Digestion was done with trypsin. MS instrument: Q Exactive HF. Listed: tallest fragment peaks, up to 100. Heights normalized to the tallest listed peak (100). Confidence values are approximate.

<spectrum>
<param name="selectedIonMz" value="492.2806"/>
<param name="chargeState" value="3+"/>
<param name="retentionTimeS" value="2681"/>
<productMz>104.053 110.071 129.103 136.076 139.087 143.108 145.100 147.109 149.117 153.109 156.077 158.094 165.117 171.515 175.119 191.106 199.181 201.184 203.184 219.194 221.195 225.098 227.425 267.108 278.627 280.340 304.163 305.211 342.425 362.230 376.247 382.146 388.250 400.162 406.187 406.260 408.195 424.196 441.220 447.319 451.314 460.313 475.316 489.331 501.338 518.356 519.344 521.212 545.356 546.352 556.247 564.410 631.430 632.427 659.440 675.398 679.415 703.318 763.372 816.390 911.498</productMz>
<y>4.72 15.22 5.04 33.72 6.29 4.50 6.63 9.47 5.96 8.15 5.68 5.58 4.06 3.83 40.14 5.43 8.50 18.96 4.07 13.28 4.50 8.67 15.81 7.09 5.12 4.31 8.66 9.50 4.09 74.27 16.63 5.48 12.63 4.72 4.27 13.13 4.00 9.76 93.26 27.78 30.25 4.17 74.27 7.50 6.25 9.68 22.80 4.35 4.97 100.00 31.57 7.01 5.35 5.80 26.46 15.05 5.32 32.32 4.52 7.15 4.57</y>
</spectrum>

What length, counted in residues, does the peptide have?
10 residues.

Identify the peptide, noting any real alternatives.
(+304.21)-GIALIFN(+0.98)HER - high, 99%

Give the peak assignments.
Imm-H 110.07
y1-NH3 158.09
y1 175.12
HE internal 267.11
y4 2+ 278.63
y2 304.16
cleaved tag 305.21
b1 362.23
FN(+0.98)H internal 400.16
y3-NH3 424.20
y3 441.22
a2 447.32
b2 475.32
a3 518.36
b3 546.35
y4 556.25
b4 659.44
y5 703.32
y6 816.39

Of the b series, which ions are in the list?
b1, b2, b3 and b4.

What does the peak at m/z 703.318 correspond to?
Ion: y5. m/z: 703.318. Corresponds to the last 5 residues (FNHER), charge 1+.

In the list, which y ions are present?
y1, y2, y3, y4, y5 and y6.